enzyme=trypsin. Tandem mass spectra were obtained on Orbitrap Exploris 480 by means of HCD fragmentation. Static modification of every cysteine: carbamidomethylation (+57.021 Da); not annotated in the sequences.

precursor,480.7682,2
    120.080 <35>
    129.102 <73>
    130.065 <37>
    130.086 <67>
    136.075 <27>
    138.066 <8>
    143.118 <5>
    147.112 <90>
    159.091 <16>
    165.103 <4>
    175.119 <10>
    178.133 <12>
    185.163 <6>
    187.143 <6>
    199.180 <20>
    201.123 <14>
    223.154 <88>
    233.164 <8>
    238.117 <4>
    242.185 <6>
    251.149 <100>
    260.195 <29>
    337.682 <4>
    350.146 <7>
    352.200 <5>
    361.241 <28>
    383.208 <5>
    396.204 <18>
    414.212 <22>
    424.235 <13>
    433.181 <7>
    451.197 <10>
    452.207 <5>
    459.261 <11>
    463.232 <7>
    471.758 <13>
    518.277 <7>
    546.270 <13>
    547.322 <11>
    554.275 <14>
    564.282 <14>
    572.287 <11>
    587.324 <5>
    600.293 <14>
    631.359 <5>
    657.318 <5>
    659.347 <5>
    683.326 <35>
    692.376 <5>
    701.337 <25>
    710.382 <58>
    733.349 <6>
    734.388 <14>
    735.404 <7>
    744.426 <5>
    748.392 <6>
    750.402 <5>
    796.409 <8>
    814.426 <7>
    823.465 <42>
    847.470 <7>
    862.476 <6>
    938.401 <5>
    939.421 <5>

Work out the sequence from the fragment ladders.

The precursor is at m/z 480.7682, its charge is 2+, and its neutral mass is 959.522 Da.

y ladder, starting at 19.018 for water plus a proton, read from the C-terminus:
y1 147.112: +128.094 = K
y2 260.195: +113.083 = L/I
y3 361.241: +101.046 = T
y4 547.322: +186.081 = W
y5 710.382: +163.060 = Y
y6 823.465: +113.083 = L/I
Mass difference, last y ion to MH+: 137.06 = H

b series, N-terminal end first, starting from the mass of a proton (1.007):
b2 251.149: +250.142 = a gap, perhaps H + L/I
b3 414.212: +163.063 = Y
b4 600.293: +186.081 = W
b5 701.337: +101.044 = T
b6 814.426: +113.089 = L/I
From the final b ion to the whole peptide (MH+ minus water): 128.09 = K

Match: HLYWTLK, calculated mass 959.523 Da. Caveat: nothing in these steps tells L from I.

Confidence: 0.99
Labelled peaks:
- 251.15: b2
- 147.11: y1
- 223.15: a2
- 129.10: y1-H2O
- 130.09: y1-NH3
- 710.38: y5
- 823.47: y6
- 683.33: b5-H2O
- 260.20: y2
- 361.24: y3
- 136.08: Y immonium
- 701.34: b5
- 414.21: b3
- 396.20: b3-H2O
- 159.09: W immonium
- 600.29: b4
- 564.28: int LYWT
- 471.76: p-H2O^2
- 547.32: y4
- 451.20: int YWT
- 796.41: b6-H2O
- 350.15: int YW
- 433.18: int YWT-H2O
- 463.23: int LYW
- 814.43: b6
- 242.19: y2-H2O
- 692.38: y5-H2O